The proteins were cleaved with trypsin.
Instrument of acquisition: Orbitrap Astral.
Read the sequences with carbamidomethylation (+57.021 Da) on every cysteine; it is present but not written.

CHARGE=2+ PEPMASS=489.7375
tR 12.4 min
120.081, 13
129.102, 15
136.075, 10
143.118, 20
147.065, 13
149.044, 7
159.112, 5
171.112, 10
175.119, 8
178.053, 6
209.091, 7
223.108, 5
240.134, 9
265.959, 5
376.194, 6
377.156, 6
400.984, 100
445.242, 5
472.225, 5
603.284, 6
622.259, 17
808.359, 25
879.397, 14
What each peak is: [(175.119, "y1"), (376.194, "y3"), (622.259, "y5"), (808.359, "y7"), (879.397, "y8"), (171.112, "b2"), (603.284, "b6"), (240.134, "b3-H2O"), (143.118, "a2")]
Best hit: VASVMDNSR (99%)
Calculated monoisotopic mass: 977.4600 Da; Mass error: +0.4 ppm; Matched intensity: 36%; Cleavages seen: 5 of 8